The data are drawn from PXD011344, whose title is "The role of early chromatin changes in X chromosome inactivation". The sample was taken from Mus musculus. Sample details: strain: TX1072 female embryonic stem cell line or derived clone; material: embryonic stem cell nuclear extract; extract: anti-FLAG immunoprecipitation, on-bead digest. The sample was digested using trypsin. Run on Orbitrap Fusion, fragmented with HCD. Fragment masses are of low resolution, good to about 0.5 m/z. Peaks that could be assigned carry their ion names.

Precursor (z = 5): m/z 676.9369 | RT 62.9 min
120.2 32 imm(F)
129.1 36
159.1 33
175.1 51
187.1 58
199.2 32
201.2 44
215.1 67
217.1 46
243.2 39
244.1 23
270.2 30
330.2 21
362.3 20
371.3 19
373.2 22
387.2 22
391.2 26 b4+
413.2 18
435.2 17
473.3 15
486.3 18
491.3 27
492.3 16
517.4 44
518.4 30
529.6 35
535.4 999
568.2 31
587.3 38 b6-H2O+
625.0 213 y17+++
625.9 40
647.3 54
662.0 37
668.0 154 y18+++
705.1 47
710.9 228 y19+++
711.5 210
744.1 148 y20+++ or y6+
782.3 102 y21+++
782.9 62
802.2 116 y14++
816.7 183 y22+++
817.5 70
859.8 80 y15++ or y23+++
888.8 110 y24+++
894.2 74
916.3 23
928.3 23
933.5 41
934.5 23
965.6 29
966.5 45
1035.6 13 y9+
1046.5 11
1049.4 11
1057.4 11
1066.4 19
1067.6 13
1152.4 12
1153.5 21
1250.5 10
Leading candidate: SSSEITLSECDVEEPGDPRGTRHPGVLPLFR
Estimated confidence: 99%
Other possibilities: none found
Modified residues: none; Error: +0.4 ppm; Bonds covered: 9 of 30; Species: Mus musculus; Neutral mass: 3379.648 Da